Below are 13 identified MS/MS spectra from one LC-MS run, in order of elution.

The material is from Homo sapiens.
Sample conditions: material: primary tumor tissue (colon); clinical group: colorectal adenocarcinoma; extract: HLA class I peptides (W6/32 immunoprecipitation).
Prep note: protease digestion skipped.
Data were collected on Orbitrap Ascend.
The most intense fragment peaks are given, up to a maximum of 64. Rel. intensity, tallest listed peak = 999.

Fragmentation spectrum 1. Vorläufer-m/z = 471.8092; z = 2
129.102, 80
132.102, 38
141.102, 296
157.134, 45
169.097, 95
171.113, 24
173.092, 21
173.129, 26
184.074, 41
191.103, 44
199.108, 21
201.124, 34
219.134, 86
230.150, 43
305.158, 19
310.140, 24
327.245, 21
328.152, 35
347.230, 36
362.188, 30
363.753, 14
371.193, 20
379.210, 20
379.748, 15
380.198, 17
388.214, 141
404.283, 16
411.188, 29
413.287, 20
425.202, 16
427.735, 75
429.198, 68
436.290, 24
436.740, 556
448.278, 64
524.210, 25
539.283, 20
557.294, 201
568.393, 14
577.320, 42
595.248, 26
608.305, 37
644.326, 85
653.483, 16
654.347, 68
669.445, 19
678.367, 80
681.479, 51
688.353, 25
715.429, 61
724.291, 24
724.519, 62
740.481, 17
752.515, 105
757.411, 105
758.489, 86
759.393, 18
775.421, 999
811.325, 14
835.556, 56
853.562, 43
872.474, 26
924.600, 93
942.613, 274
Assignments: 157.13: a2, 173.09: y2-H2O, 191.10: y2, 379.75: y7 2+, 436.29: y8 2+, 653.48: a6, 681.48: b6, 724.52: a7, 740.48: y7-H2O, 752.52: b7, 758.49: y7, 835.56: b8-H2O, 853.56: b8, 942.61: parent
Potential peptides:
  AIKRIVATA, high, 90%
PTMs: none
Formula: C42H79N13O11
Share of listed intensity explained: 18%
Bond coverage: 5 of 8
Order not fixed by the main ion series: K3-V6
Probably co-isolated: APPTETKSL, charge 2, m/z 472.26; its peaks: 132.10: y1, 169.10: b2, 219.13: y2, 347.23: y3, 448.28: y4, 577.32: y5, 678.37: y6, 775.42: y7, 872.47: y8

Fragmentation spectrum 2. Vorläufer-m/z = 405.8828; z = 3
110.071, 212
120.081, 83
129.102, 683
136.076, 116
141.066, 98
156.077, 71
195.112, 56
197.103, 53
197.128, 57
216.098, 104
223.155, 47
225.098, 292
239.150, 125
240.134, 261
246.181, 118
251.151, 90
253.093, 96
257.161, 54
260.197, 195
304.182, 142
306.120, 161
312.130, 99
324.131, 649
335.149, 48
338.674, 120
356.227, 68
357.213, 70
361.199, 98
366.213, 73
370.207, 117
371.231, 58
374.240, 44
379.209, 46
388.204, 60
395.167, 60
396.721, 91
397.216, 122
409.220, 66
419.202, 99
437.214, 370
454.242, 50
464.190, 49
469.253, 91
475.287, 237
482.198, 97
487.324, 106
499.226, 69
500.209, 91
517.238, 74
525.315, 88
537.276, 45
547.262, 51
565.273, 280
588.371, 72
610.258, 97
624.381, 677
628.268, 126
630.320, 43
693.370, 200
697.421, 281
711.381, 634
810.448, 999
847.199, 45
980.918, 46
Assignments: 110.07: imm. H, 197.10: a2, 225.10: b2, 260.20: y2, 312.13: b3, 371.23: y3-NH3, 395.17: b4-H2O, 475.29: y4, 482.20: b5-H2O, 500.21: b5, 588.37: y5, 610.26: b6-H2O, 628.27: b6
Potential peptides:
  SHSTSQLSQKL, very high, 99%
PTMs: none
Formula: C50H86N16O19
Share of listed intensity explained: 17%
Bond coverage: 6 of 10
Order not fixed by the main ion series: S1-H2, T4-S5, S8-Q9, K10-L11

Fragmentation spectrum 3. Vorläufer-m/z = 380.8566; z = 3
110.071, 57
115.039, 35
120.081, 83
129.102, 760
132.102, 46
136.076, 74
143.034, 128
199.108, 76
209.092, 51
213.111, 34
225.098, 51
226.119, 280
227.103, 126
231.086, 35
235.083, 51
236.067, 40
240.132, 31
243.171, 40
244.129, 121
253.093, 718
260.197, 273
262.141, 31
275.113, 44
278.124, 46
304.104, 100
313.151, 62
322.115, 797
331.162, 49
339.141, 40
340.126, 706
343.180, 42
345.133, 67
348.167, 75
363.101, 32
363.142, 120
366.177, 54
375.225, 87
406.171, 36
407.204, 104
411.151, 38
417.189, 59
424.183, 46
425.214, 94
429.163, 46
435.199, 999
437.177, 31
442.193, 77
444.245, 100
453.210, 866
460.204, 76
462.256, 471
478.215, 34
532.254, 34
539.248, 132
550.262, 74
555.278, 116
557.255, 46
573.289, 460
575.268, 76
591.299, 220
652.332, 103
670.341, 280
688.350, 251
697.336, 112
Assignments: 110.07: imm. H, 132.10: y1, 199.11: PE-CO internal, 209.09: PE-H2O internal, 225.10: a2, 227.10: PE internal, 235.08: b2-H2O, 243.17: y2-NH3, 244.13: DK internal, 253.09: b2, 260.20: y2, 313.15: SDK-H2O internal, 322.12: b3-H2O, 331.16: SDK internal, 340.13: b3, 375.23: y3, 425.21: a4, 429.16: PESD internal, 435.20: b4-H2O, 444.25: y4-H2O, 453.21: b4, 460.20: ESDK internal, 462.26: y4, 532.25: b5-H2O, 550.26: b5, 557.26: PESDK internal, 573.29: y5-H2O, 591.30: y5, 670.34: y6-H2O, 688.35: y6
Potential peptides:
  DHSLPESDKI, very high, 99%
PTMs: none
Formula: C48H77N13O19
Share of listed intensity explained: 70%
Bond coverage: 8 of 9
Order not fixed by the main ion series: D1-H2

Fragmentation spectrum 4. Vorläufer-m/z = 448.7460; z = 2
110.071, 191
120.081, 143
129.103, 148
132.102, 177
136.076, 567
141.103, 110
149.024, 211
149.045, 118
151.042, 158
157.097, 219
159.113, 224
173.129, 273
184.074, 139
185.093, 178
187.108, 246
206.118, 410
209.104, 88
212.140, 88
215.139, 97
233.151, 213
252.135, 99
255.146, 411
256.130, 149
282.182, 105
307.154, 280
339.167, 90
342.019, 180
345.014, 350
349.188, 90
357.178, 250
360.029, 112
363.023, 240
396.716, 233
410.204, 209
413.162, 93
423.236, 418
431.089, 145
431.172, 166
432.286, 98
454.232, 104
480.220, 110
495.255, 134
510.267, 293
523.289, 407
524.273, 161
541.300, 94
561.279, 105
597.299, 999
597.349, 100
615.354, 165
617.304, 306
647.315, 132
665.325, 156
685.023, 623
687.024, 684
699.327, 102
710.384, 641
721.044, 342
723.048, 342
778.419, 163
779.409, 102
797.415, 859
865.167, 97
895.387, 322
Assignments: 110.07: imm. H, 159.11: a2, 187.11: b2, 255.15: y2, 282.18: b3-H2O, 423.24: y4, 510.27: y5, 597.30: y6, 710.38: y7, 779.41: b8, 797.42: y8
Potential peptides:
  VSISSPAHV, very high, 99%
PTMs: none
Formula: C39H65N11O13
Share of listed intensity explained: 29%
Bond coverage: 7 of 8
Order not fixed by the main ion series: P6-A7
Probably co-isolated: SPATPPNTL, charge 2, m/z 449.24; its peaks: 132.10: y1, 185.09: b2, 233.15: y2, 256.13: b3, 357.18: b4, 454.23: b5, 541.30: y5, 665.33: b7

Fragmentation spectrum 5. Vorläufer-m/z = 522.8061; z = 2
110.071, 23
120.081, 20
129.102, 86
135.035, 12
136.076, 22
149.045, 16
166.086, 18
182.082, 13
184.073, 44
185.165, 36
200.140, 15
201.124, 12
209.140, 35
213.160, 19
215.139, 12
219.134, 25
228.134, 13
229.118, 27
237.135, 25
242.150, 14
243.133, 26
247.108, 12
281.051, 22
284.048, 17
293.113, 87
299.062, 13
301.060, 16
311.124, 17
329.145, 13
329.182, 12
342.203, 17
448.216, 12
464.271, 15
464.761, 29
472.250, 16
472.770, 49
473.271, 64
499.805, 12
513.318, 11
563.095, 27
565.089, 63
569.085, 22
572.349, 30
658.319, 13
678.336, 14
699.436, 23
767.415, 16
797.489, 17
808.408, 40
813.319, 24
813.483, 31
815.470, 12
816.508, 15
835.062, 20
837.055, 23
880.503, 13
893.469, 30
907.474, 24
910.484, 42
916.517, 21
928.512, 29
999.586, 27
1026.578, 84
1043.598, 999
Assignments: 228.13: b4-H2O 2+, 237.14: b4 2+, 329.15: y3-NH3, 464.27: b8 2+, 473.27: b4, 572.35: y5, 699.44: b6, 813.48: b7, 815.47: y7, 910.48: b8-NH3, 916.52: y8
Potential peptides:
  KTKDLLNNV, high, 90%
PTMs: none
Formula: C45H81N13O15
Share of listed intensity explained: 11%
Bond coverage: 6 of 8
Order not fixed by the main ion series: K3-D4

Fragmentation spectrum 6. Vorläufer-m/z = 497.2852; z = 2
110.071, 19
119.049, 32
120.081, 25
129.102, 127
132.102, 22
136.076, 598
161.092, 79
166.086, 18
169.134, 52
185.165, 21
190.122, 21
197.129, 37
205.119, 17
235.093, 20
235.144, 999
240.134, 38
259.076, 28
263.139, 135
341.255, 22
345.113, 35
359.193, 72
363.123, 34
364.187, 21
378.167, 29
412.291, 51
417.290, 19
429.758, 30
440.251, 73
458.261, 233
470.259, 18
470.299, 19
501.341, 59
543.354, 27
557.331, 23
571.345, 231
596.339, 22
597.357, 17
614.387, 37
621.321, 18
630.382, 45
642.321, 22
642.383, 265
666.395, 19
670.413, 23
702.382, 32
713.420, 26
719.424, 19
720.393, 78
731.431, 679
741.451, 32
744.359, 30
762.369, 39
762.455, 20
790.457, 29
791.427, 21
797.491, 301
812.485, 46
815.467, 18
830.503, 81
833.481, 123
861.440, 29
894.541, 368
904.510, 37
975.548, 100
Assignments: 136.08: imm. Y, 161.09: y2, 235.14: a2, 263.14: b2, 341.26: KVL internal, 359.19: TEK internal, 364.19: b3, 412.29: KVLA internal, 458.26: VTEK internal, 470.30: EKVL internal, 501.34: y5, 621.32: b5, 630.38: y6, 702.38: b6-H2O, 713.42: y7-H2O, 720.39: b6, 731.43: y7, 812.49: y8-H2O, 815.47: b7-H2O, 830.50: y8, 833.48: b7, 904.51: b8
Potential peptides:
  YVTEKVLAA, very high, 99%
PTMs: none
Formula: C46H76N10O14
Share of listed intensity explained: 59%
Bond coverage: 8 of 8
Order not fixed by the main ion series: none

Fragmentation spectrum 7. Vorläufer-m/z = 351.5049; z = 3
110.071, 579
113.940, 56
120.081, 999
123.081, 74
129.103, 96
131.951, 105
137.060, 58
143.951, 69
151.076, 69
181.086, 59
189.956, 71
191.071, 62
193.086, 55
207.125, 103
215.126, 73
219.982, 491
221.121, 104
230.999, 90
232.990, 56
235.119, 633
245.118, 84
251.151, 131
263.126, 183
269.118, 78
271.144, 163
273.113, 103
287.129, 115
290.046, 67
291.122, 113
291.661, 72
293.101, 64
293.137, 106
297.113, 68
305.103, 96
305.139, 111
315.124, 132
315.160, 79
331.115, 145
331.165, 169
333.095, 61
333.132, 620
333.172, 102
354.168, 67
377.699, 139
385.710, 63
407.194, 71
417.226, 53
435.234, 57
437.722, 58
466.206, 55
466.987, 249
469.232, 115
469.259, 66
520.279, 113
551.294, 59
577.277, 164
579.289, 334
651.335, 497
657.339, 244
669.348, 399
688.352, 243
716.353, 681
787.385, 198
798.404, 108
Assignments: 110.07: imm. H, 120.08: imm. F, 207.13: a2, 235.12: b2, 291.66: b5 2+, 407.19: y4-CH4SO, 435.23: PHLS internal, 469.23: b4, 520.28: y5-CH4SO, 651.34: b6-H2O, 657.34: y6-CH4SO, 669.35: b6, 798.40: b7-H2O
Potential peptides:
  PHPHLSFM[Oxidation]A, high, 95%
PTMs: oxidation on M8
Formula: C48H69N13O12S
Share of listed intensity explained: 37%
Bond coverage: 4 of 8
Order not fixed by the main ion series: P1-H2, P3-H4, F7-A9

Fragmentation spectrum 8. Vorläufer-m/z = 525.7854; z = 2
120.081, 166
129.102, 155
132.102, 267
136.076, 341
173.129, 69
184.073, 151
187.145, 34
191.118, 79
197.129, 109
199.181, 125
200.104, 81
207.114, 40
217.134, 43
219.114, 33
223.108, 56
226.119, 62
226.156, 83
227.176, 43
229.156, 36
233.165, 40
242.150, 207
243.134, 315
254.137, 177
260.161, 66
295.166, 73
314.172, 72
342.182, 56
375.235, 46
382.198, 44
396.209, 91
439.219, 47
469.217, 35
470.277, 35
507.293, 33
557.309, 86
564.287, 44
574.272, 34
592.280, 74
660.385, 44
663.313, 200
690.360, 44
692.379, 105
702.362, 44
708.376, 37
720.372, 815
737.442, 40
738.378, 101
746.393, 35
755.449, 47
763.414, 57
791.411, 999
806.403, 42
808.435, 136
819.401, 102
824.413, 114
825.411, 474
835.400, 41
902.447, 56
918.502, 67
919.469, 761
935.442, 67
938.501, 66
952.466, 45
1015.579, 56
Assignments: 120.08: imm. F, 132.10: y1, 136.08: imm. Y, 200.10: AQ internal, 226.16: b2, 242.15: y2-H2O, 243.13: y2-NH3, 260.16: y2, 314.17: y3-NH3, 342.18: PPF internal, 396.21: b7 2+, 470.28: b4, 557.31: b5, 592.28: PPFSY internal, 663.31: PPFSYA internal, 692.38: a6, 702.36: b6-H2O, 720.37: b6, 763.41: a7, 791.41: b7, 825.41: y7, 902.45: b8-NH3, 919.47: b8
Potential peptides:
  KPPFSYAQL, very high, 99%
PTMs: none
Formula: C51H75N11O13
Share of listed intensity explained: 67%
Bond coverage: 6 of 8
Order not fixed by the main ion series: K1-P2, P3-F4

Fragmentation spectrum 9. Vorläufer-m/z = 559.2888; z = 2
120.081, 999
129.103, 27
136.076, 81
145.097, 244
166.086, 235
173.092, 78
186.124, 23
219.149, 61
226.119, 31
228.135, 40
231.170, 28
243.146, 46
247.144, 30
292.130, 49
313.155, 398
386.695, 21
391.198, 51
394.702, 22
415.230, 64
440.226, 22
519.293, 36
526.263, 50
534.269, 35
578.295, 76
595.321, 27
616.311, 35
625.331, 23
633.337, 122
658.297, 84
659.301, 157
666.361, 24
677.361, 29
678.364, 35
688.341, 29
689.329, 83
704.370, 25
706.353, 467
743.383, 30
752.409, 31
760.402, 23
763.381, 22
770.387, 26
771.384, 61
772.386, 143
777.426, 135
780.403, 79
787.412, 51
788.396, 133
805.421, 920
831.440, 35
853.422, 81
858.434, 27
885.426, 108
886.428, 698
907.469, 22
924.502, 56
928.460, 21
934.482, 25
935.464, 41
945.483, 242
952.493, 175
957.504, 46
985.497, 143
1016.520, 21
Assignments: 120.08: imm. F, 136.08: imm. Y, 145.10: a2, 166.09: y1, 173.09: b2, 219.15: VF-CO internal, 228.14: QV internal, 243.15: NK internal, 247.14: VF internal, 292.13: YQ internal, 313.16: y2, 391.20: YQV internal, 394.70: b7-NH3 2+, 415.23: b4, 519.29: KYQV internal, 534.27: NKYQ internal, 578.30: b5, 688.34: b6-H2O, 689.33: b6-NH3, 706.35: b6, 777.43: a7, 787.41: b7-H2O, 788.40: b7-NH3, 805.42: b7, 831.44: y6, 928.46: y7-NH3, 934.48: b8-H2O, 935.46: b8-NH3, 945.48: y7, 952.49: b8, 1016.52: y8
Potential peptides:
  TANKYQVFF, very high, 99%
PTMs: none
Formula: C54H76N12O14
Share of listed intensity explained: 68%
Bond coverage: 8 of 8
Order not fixed by the main ion series: none
Probably co-isolated: RPADSMLNVL, charge 2, m/z 558.30; its peaks: 231.17: y2, 440.23: b4, 658.30: b6, 771.38: b7, 885.43: b8

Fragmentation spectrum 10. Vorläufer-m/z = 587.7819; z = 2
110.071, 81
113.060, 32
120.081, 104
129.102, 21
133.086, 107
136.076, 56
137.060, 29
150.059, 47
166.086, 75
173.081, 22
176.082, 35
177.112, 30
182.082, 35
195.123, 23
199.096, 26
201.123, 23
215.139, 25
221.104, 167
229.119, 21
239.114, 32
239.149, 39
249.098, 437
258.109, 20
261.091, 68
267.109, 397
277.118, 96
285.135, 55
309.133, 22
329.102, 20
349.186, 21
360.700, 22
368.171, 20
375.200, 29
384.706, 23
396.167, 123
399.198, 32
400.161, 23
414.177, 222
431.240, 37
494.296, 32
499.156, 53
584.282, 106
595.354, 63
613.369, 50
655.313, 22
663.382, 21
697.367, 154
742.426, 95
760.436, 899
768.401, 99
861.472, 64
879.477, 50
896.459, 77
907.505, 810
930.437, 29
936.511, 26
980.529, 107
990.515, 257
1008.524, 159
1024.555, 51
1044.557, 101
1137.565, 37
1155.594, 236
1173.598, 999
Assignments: 110.07: imm. H, 120.08: imm. F, 150.06: y1, 261.09: y2-H2O, 285.14: b2, 349.19: b6 2+, 384.71: b7 2+, 400.16: b3, 584.28: b5, 697.37: b6, 768.40: b7, 896.46: b8
Potential peptides:
  HFDIALAQEM, high, 90%
PTMs: none
Formula: C52H79N13O16S
Share of listed intensity explained: 12%
Bond coverage: 7 of 9
Order not fixed by the main ion series: H1-F2, I4-A5

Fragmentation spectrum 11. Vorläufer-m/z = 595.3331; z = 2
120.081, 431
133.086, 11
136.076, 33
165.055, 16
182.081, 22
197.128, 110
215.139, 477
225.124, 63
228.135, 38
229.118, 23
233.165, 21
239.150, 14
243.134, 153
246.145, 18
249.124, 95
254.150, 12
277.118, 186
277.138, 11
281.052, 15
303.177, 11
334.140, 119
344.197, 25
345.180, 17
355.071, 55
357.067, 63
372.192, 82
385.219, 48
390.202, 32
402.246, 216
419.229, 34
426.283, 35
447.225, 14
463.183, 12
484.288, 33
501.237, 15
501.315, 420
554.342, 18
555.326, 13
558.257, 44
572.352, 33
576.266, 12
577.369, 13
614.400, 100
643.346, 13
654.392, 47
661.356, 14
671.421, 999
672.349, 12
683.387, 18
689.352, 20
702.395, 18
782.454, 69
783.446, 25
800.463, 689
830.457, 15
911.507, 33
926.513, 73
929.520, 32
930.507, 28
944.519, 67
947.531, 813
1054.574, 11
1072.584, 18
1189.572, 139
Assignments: 120.08: imm. F, 215.14: a2, 225.12: b2-H2O, 228.14: y2-H2O, 229.12: y2-NH3, 243.13: b2, 246.15: y2, 249.12: FE-CO internal, 277.12: FE internal, 334.14: FEG internal, 372.19: b3-H2O, 385.22: y3-NH3, 390.20: b3, 402.25: y3, 426.28: GIVR internal, 447.23: LFEG internal, 484.29: y4-NH3, 501.24: b4-H2O, 501.32: y4, 558.26: b5-H2O, 576.27: b5, 614.40: y5, 654.39: y6-NH3, 661.36: a6, 671.42: y6, 689.35: b6, 782.45: y7-H2O, 800.46: y7, 926.51: b8-H2O, 929.52: y8-H2O, 930.51: y8-NH3, 944.52: b8, 947.53: y8, 1054.57: b9-H2O, 1072.58: b9
Potential peptides:
  ELFEGIVRQV, very high, 99%
PTMs: none
Formula: C54H88N14O16
Share of listed intensity explained: 87%
Bond coverage: 8 of 9
Order not fixed by the main ion series: E1-L2

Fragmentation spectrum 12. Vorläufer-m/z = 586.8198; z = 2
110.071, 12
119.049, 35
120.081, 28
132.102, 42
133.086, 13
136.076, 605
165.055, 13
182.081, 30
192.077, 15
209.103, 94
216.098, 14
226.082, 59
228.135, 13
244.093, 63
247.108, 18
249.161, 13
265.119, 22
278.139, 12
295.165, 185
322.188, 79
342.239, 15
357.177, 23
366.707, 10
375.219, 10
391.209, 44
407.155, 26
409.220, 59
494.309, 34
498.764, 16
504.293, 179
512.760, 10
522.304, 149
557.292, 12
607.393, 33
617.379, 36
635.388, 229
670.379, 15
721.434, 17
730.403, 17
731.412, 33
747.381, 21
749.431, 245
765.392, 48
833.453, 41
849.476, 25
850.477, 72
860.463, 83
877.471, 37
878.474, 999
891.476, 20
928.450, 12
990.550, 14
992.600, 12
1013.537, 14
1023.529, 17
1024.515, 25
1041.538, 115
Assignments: 110.07: imm. H, 132.10: y1, 136.08: imm. Y, 209.10: b2, 216.10: NE-CO internal, 226.08: NE-H2O internal, 228.14: IN internal, 244.09: NE internal, 295.17: y2, 322.19: b3, 357.18: INE internal, 366.71: b7-NH3 2+, 375.22: b7 2+, 391.21: b4-H2O, 407.16: NEY internal, 409.22: b4, 494.31: a5, 504.29: b5-H2O, 512.76: b9-NH3 2+, 522.30: b5, 607.39: a6, 617.38: b6-H2O, 635.39: b6, 721.43: a7, 749.43: b7, 850.48: a8, 860.46: b8-H2O, 878.47: b8, 1013.54: a9, 1023.53: b9-H2O, 1024.52: b9-NH3, 1041.54: b9
Potential peptides:
  AHLSIINEYL, very high, 99%
PTMs: none
Formula: C54H85N13O16
Share of listed intensity explained: 87%
Bond coverage: 8 of 9
Order not fixed by the main ion series: A1-H2

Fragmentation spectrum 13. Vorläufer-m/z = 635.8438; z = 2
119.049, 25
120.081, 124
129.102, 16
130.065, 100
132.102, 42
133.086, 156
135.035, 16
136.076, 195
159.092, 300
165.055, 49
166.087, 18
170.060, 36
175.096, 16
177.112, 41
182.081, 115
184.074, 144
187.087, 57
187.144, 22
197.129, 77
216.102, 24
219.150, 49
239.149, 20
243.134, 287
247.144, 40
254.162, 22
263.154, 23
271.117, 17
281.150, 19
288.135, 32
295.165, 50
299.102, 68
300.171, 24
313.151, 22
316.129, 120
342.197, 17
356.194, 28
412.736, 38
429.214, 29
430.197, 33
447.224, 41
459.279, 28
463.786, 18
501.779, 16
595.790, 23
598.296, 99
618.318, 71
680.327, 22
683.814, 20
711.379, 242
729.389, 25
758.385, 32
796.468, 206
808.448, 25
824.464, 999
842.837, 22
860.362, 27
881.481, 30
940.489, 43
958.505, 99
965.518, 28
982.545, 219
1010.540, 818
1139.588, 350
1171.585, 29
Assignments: 132.10: y1, 159.09: imm. W, 243.13: y2-H2O, 254.16: b2, 288.14: WE-CO internal, 300.17: LW internal, 313.15: PSQ internal, 316.13: WE internal, 356.19: b6 2+, 412.74: b7 2+, 429.21: y3-H2O, 447.22: y3, 598.30: b5, 711.38: b6, 796.47: a7, 824.46: b7, 982.55: a8, 1010.54: b8, 1139.59: b9
Potential peptides:
  RPSQELLWEL, very high, 99%
PTMs: none
Formula: C58H91N15O17
Share of listed intensity explained: 65%
Bond coverage: 6 of 9
Order not fixed by the main ion series: R1-P2, S3-E5